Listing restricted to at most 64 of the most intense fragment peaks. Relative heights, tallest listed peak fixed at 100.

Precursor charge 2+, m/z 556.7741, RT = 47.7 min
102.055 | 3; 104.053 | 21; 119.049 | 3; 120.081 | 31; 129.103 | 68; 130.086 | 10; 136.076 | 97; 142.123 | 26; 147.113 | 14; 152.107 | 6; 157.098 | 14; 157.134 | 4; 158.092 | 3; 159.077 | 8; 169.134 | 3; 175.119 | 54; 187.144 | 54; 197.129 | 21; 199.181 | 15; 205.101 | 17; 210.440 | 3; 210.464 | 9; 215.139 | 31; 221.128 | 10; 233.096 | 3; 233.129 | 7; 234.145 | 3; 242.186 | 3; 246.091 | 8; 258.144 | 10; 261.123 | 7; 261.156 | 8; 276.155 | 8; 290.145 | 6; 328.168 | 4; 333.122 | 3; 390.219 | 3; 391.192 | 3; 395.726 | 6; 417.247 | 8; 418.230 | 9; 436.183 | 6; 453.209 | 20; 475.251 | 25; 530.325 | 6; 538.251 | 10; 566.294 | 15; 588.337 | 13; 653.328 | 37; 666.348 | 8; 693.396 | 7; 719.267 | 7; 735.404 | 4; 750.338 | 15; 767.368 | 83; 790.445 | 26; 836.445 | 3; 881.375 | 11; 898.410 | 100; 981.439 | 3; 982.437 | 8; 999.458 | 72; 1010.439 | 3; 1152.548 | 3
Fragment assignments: 175.119 -> y1+ +R, 290.145 -> y2+ +D, 453.209 -> y3+ +Y, 566.294 -> y4+ +L, 653.328 -> y5+ +S, 767.368 -> y6+ +N, 898.410 -> y7+ +M, 999.458 -> y8+ +T, 215.139 -> b2+ +IT, 158.092 -> y1-NH3+, 436.183 -> y3-NH3+, 750.338 -> y6-NH3+, 981.439 -> y8-H2O+, 982.437 -> y8-NH3+, 197.129 -> b2-H2O+, 328.168 -> b3-H2O+, 187.144 -> a2+, 205.101 -> internal TM-CO, 233.096 -> internal TM, 246.091 -> internal MN, 333.122 -> internal MNS, 104.053 -> imm M, 136.076 -> imm Y
Putative peptide: ITMNSLYDR
Certainty: confident
Modified residues: none
Chemical formula: C47H77N13O16S
Calculated monoisotopic mass: 1111.5332 Da
Mass error: +0.4 ppm
Explained intensity: 61%
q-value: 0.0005
Protein: 6-phospho-beta-glucosidase, bglA3 (bglA3, Q184T3)
Residues: 355-363
Precursor neutral mass: 1111.534 Da
Order not shown by the fragments: none

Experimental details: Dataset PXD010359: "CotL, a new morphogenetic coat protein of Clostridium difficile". The biological material was derived from Clostridioides difficile 630. Experimental condition: strain: 630; material: spores; extract: total spore proteins, urea 8 M. The digestion used trypsin. Spectra were recorded on Q Exactive HF using HCD fragmentation.